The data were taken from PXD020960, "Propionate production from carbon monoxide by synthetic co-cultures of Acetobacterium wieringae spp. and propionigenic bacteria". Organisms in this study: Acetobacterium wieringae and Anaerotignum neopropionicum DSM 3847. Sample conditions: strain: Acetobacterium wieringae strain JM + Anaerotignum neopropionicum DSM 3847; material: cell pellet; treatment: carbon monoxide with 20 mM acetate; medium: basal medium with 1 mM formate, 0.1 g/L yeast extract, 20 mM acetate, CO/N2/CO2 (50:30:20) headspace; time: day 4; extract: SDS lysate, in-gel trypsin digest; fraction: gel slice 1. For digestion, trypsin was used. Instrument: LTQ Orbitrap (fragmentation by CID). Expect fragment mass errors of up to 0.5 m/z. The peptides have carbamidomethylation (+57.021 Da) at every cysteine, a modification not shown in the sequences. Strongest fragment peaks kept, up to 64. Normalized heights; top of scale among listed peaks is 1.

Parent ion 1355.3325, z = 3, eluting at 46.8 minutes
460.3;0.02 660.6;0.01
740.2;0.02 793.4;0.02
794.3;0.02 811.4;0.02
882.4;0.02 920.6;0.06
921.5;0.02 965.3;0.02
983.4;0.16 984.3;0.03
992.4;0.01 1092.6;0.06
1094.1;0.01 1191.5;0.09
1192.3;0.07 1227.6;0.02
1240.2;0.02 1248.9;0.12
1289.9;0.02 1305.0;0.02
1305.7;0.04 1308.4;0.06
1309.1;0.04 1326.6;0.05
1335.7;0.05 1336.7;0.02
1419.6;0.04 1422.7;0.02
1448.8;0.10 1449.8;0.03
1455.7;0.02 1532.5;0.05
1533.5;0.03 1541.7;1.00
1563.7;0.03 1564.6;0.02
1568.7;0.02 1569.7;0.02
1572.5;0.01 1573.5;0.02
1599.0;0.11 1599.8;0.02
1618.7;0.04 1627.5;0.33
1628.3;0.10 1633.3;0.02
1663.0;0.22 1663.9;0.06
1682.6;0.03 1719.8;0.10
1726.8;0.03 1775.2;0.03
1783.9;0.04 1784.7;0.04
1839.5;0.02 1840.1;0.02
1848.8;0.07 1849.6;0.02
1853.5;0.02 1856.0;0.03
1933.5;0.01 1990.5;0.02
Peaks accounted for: y8 at 920.6, y10 at 1092.6, y12 at 1335.7, y13 at 1448.8, y14 at 1563.7, y15 at 1726.8, y16 at 1856.0, y21^2 at 1191.5, y22^2 at 1248.9, y27^2 at 1541.7, y28^2 at 1599.0, y29^2 at 1627.5, y30^2 at 1663.0, y31^2 at 1719.8, y32^2 at 1783.9, b8 at 811.4, b10 at 983.4, b12 at 1227.6, b13 at 1326.6, b14 at 1455.7, b24^2 at 1309.1, y33-18^2 at 1839.5, b8-18 at 793.4, b8-18 M+1 at 794.3, y8 M+1 at 921.5, b10 M+1 at 984.3, y12 M+1 at 1336.7, y13 M+1 at 1449.8, y14 M+1 at 1564.6
Rank 1: TPGIEEIAGDPFVEINPETAKEYDINEGDFITVTSPR - 99%
Theoretical neutral mass: 4062.9586 Da
Precursor error: +4.2 ppm
Protein match: Formate dehydrogenase subunit alpha (fdhF, A0A1F2PKE7)
Position in protein: 800-836
Species: Acetobacterium wieringae